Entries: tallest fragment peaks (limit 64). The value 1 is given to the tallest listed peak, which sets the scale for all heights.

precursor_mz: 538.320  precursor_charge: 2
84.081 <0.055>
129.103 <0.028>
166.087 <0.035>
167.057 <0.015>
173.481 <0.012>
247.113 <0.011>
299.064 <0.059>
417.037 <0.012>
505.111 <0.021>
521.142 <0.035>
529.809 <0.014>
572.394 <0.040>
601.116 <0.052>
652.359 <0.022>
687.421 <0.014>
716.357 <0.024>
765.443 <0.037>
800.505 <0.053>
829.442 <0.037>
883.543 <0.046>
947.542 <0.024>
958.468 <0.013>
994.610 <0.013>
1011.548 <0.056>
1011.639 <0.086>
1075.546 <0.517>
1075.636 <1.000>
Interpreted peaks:
y5: 572.394
y6: 687.421
y7: 800.505
y8: 947.542
precursor-NH3^2: 529.809
precursor: 1075.636
K-NH3 immonium: 84.081
Putative peptide: KM(ox)LDGLRKV
How sure: high, 90%
Alternatives: n/a
Elemental formula: C46H86N14O13S
Monoisotopic mass: 1074.6220 Da
Intensity explained: 52%
Backbone bonds with an ion: 4 of 8
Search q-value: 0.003
From protein: 116 kDa U5 small nuclear ribonucleoprotein component (EFTUD2, Q15029)
Residues: 602-610
Residues the ladder does not order: G5-V9

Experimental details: Derived from Homo sapiens. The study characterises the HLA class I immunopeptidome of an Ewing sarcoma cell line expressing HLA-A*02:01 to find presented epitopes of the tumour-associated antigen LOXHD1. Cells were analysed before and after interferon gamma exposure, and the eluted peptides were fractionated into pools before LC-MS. The sample: run type: fraction series; strain: SK-N-MC expressing HLA-A*02:01; material: cells; health: Ewing sarcoma; treatment: untreated; extract: HLA class I peptides (bb7.2 immunoprecipitation); fraction: 7. There was no protease digestion in this experiment. These spectra were measured on Orbitrap Fusion.